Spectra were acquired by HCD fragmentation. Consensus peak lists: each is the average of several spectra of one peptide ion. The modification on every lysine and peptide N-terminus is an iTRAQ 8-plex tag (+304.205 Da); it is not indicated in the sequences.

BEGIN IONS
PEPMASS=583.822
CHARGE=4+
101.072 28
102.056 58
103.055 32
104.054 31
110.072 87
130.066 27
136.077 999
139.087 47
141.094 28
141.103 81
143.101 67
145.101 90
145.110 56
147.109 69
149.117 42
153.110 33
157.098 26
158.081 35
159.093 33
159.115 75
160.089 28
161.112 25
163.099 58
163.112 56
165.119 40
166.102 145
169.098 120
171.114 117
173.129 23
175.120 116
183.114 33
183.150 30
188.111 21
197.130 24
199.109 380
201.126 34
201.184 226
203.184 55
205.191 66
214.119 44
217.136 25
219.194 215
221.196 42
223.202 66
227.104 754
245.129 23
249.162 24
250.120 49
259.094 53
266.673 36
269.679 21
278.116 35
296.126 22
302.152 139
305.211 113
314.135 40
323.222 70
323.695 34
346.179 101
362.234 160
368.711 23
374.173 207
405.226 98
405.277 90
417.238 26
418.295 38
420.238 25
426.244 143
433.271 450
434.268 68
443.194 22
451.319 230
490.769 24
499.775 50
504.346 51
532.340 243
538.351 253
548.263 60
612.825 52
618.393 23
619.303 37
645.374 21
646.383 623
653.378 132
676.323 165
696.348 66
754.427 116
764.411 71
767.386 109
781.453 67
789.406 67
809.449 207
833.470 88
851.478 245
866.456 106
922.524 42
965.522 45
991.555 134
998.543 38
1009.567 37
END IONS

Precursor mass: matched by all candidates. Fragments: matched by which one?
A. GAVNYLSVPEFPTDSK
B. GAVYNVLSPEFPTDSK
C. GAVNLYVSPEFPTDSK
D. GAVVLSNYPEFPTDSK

A; GAVNYLSVPEFPTDSK. The counts of b and y ions that match are 17 for A, 14 for B, 15 for C and 13 for D.

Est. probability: 0.99
Fragment matches: 102.06: E immonium | 136.08: Y immonium | 171.11: AV internal | 173.13: LS-CO internal | 183.11: LS-H2O internal | 197.13: VP internal | 199.11: PT internal | 201.13: LS internal | 214.12: VN internal | 217.14: FP-CO internal | 227.10: PE internal | 245.13: FP internal | 250.12: NY-CO internal | 269.68: y2²⁺ | 278.12: NY internal | 296.13: PTD-H2O internal | 305.21: intact tag | 314.14: PTD internal | 346.18: FPT internal | 362.23: b1 | 368.71: y4-H2O²⁺ | 374.17: PEF internal | 405.28: a2 | 417.24: y5-H2O²⁺ | 426.24: y5²⁺ | 433.27: b2 | 434.27: b2 13C | 451.32: y1 | 490.77: y6-H2O²⁺ | 499.78: y6²⁺ | 504.35: a3 | 532.34: b3 | 538.35: y2 | 612.83: y8²⁺ | 618.39: a4 | 646.38: b4 | 653.38: y3 | 754.43: y4 | 781.45: a5 | 809.45: b5 | 833.47: y5-H2O | 851.48: y5 | 922.52: b6 | 991.56: b7-H2O | 998.54: y6 | 1009.57: b7